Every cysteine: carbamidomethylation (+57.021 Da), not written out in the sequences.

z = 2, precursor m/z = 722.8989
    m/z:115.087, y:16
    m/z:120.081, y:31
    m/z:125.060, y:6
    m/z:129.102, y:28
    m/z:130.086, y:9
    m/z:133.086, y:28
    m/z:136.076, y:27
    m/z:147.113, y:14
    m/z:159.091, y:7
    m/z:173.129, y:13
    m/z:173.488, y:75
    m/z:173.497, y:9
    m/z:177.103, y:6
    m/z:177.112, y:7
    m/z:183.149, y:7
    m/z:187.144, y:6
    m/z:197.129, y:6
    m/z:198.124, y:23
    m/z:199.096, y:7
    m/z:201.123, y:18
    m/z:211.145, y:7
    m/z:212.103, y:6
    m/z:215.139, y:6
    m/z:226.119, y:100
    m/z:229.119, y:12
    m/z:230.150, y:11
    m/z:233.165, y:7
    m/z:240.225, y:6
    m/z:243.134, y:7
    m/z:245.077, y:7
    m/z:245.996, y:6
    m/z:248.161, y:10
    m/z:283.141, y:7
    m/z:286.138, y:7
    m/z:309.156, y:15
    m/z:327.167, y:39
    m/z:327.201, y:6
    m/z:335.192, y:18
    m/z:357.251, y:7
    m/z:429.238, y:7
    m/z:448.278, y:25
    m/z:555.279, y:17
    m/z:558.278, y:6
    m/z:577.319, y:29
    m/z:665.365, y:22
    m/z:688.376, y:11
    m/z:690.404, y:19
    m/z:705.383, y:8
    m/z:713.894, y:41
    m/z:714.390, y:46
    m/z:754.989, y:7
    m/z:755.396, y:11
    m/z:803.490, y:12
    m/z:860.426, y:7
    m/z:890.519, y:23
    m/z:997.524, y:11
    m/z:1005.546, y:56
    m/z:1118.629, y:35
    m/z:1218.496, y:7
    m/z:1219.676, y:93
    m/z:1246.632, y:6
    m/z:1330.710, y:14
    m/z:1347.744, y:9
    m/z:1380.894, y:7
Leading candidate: PQTIDSLIELSTK
Certainty: almost certain, 99%
Other contenders: nothing close
Modifications: none; Molecular formula: C63H109N15O23; Theoretical neutral mass: 1443.7821 Da; Precursor mass error: +0.8 ppm; Bond coverage: 12 of 12; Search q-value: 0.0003; Protein match: Neurosecretory protein VGF (VGF, O15240); Residues: 449-461; Protein's organism: Homo sapiens
Fragment annotation: y1-H2O (129.10); y1-NH3 (130.09); y1 (147.11); int. SL-CO (173.13); int. TI-CO (187.14); int. TI-H2O (197.13); a2 (198.12); int. SL (201.12); int. TI (215.14); b2 (226.12); int. ID (229.12); y2-H2O (230.15); int. IE (243.13); y2 (248.16); b3-H2O (309.16); b3 (327.17); y3 (335.19); int. IDSL (429.24); y4 (448.28); b5 (555.28); y5 (577.32); y12-H2O 2+ (665.37); y6 (690.40); precursor-H2O 2+ (713.89); precursor-NH3 2+ (714.39); b7 (755.40); y7 (803.49); y8 (890.52); b9 (997.52); y9 (1005.55); y10 (1118.63); y11 (1219.68); y12-NH3 (1330.71); y12 (1347.74)

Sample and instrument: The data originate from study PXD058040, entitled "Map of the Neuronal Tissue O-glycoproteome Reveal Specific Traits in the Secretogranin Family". Taxonomy: Homo sapiens. Sample details: strain: SH-SY5Y; material: conditioned culture medium (secretome); genotype: wild type; medium: serum-free RPMI. Proteolysis: trypsin. Spectra were recorded on Orbitrap Fusion using HCD fragmentation.